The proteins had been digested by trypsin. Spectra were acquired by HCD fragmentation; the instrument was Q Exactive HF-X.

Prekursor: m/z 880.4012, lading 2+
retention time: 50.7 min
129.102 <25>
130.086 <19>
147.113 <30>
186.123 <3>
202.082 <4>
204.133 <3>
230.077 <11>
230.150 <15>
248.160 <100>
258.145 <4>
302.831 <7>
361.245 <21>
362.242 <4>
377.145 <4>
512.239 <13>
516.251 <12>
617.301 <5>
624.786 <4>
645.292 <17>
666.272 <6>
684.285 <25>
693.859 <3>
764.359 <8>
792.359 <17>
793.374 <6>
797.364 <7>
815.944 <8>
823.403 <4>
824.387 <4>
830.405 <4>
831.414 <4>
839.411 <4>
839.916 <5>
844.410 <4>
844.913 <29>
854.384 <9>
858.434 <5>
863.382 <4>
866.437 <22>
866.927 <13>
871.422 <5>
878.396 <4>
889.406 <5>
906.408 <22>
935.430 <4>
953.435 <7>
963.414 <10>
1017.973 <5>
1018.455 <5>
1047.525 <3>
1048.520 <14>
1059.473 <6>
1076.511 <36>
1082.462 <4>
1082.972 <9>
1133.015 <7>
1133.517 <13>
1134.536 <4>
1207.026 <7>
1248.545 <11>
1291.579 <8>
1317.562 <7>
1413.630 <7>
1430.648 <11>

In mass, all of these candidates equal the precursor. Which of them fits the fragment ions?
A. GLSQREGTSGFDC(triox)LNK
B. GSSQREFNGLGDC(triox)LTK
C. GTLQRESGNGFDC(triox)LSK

B. Per candidate, the matched b and y ions number 2 for A, 16 for B and 1 for C.

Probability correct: 90%
Fragment assignments:
  147.11 y1
  248.16 y2
  361.25 y3
  512.24 y4
  684.29 y6
  797.36 y7
  854.38 y8
  516.25 b5
  645.29 b6
  792.36 b7
  906.41 b8
  963.41 b9
  1076.51 b10
  1133.52 b11
  1248.55 b12
  624.79 b12^2+
  129.10 y1-H2O
  130.09 y1-NH3
  230.15 y2-H2O
  666.27 y6-H2O
  1059.47 b10-NH3
  617.30 a6
  935.43 a9
  1048.52 a10